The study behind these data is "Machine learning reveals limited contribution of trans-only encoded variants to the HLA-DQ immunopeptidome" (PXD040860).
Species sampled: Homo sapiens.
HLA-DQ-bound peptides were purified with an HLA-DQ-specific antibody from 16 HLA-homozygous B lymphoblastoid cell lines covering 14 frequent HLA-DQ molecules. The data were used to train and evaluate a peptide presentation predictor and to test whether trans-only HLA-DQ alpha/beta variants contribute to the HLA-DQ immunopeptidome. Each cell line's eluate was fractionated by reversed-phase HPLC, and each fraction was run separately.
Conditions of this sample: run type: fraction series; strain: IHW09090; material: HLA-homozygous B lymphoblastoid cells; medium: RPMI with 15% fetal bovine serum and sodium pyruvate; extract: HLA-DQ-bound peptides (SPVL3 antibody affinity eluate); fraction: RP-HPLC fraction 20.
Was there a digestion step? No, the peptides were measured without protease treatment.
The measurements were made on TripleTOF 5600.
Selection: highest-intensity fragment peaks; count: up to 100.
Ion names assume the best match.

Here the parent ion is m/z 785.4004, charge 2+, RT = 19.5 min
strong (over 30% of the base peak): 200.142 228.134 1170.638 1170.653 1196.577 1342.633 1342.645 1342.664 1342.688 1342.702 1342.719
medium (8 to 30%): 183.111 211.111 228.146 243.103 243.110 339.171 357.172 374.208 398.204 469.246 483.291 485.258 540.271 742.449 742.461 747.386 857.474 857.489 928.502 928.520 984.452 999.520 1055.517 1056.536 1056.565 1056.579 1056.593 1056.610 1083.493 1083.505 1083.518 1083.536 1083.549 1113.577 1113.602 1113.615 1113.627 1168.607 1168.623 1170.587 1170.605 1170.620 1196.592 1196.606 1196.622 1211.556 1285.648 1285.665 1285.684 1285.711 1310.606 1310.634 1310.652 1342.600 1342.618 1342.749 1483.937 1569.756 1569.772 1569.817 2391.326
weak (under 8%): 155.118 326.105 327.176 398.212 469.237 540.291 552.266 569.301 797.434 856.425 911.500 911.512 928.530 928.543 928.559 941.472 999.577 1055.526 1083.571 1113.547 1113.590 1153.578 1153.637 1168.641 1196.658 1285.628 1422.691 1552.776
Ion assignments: 374.208 y3 +NQI | 742.461 y6 +RVI | 857.489 y7 +D | 928.520 y8 +A | 1056.579 y10 +GA | 1113.602 y11 +G | 1170.620 y12 +G | 1285.648 y13 +D | 1342.664 y14 +G | 228.134 b2 +NI | 984.452 b11 | 1083.518 b12 +V | 1196.606 b13 +I | 1310.652 b14 +N | 357.172 y3-NH3 | 911.500 y8-NH3 | 1153.578 y12-NH3 | 211.111 b2-NH3 | 200.142 a2 | 1055.526 a12 | 1168.607 a13 | 243.110 internal GGGA
Assignment: NIGDGGGAADRVINQI, almost certain, 99%
PTMs: none; Theoretical neutral mass: 1568.7907 Da; Mass error: -2.8 ppm; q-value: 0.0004; Protein: Transitional endoplasmic reticulum ATPase (VCP, P55072); Location: 589-604; Taxon: Homo sapiens